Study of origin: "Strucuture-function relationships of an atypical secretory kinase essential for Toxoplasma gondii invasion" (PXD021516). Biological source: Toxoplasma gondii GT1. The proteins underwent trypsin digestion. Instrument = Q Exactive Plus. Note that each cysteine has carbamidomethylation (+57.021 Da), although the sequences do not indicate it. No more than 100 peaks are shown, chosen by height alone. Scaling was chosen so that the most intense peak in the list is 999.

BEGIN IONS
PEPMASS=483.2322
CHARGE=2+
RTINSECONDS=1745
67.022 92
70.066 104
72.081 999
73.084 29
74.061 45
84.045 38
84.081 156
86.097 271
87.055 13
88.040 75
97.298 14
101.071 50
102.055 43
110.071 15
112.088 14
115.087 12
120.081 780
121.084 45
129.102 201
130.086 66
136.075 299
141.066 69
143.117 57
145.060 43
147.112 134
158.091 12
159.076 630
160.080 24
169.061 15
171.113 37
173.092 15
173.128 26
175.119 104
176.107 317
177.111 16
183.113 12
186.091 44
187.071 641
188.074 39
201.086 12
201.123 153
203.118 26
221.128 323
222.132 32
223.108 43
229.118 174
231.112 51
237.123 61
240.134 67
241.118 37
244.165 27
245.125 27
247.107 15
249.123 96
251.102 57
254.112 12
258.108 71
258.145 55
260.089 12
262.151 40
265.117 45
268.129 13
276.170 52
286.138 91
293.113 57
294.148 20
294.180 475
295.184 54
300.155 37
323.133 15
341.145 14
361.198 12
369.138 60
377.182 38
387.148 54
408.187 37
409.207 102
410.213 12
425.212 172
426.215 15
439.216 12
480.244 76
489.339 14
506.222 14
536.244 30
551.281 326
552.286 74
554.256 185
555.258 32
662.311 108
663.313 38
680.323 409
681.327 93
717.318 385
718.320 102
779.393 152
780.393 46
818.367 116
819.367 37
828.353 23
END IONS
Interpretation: DAVEAADFK (99%)
Precursor error: -0.3 ppm
Explained intensity: 63%
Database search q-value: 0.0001
Species: Toxoplasma gondii
Labelled peaks: 72.08 -> immonium V, 73.08 -> immonium V iso1, 84.05 -> immonium E-H2O, 84.08 -> immonium K-NH3, 88.04 -> a(1), 102.06 -> immonium E, 120.08 -> immonium F, 121.08 -> immonium F iso1, 129.10 -> y(1)-H2O, 130.09 -> y(1)-NH3, 143.12 -> internal AV-CO, 147.11 -> y(1), 159.08 -> a(2), 160.08 -> a(2) iso1, 169.06 -> b(2)-H2O, 171.11 -> internal AV, 173.09 -> internal EA-CO, 187.07 -> b(2), 188.07 -> b(2) iso1, 201.09 -> internal EA, 201.12 -> internal VE-CO, 229.12 -> internal VE, 258.11 -> internal AAD, 258.15 -> a(3), 268.13 -> b(3)-H2O, 276.17 -> y(2)-H2O, 286.14 -> b(3), 294.18 -> y(2), 295.18 -> y(2) iso1, 300.16 -> internal AVE, 387.15 -> internal EAAD, 409.21 -> y(3), 410.21 -> y(3) iso1, 480.24 -> y(4), 551.28 -> y(5), 552.29 -> y(5) iso1, 662.31 -> y(6)-H2O, 663.31 -> y(6)-H2O iso1, 680.32 -> y(6), 681.33 -> y(6) iso1, 779.39 -> y(7), 780.39 -> y(7) iso1